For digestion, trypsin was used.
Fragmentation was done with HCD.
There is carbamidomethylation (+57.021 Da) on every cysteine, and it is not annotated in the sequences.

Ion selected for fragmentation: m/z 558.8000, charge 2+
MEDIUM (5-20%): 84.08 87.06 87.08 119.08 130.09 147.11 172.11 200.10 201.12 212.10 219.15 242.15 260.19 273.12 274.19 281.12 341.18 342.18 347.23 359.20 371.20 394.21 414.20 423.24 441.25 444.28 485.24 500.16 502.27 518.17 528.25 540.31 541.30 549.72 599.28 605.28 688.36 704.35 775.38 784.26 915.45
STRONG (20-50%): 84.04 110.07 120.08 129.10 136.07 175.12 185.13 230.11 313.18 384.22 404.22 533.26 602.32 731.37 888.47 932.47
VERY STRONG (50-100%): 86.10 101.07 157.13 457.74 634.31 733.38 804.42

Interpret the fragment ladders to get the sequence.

The precursor is at m/z 558.8000, its charge is 2+, and its neutral mass is 1115.585 Da.

y ions read from the C-terminal end; the starting point is water plus a proton (19.018):
y1 175.12: +156.10 = R
y3 404.22: +229.10 = a gap that may be Q + T (this step gives no order)
y4 533.26: +129.04 = E
y5 634.31: +101.05 = T
y6 733.38: +99.07 = V
y7 804.42: +71.04 = A
y8 932.47: +128.05 = Q
Last y ion to MH+: 184.12 = a gap that may be A + L/I (this step gives no order)

With a proton (1.007) as the starting point, the b ladder from the N-terminus reads:
b2 185.13: +184.12 = a gap that may be A + L/I (this step gives no order)
b3 313.18: +128.05 = Q
b4 384.22: +71.04 = A

The steps fix <184.12>QAVTE<229.10>R, where a mass stands for residues that they leave open.

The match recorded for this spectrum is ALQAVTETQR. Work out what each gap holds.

184.12 = AL (calculated 184.121)
229.10 = TQ (calculated 229.106)
Its calculated mass is 1115.593 Da, and the precursor gives 1115.585.

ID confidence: very likely
Explained peaks:
mz,ion
634.31,y5
804.42,y7
86.10,imm L/I
101.07,imm Q
157.13,a2
733.38,y6
457.74,y8-H2O²⁺
313.18,b3
185.13,b2
932.47,y8
175.12,y1
384.22,b4
84.04,imm E-H2O
230.11,int TQ
533.26,y4
404.22,y3
212.10,int TQ-H2O
200.10,int QA
915.45,y8-NH3
242.15,int LQ
201.12,int VT
172.11,int QA-CO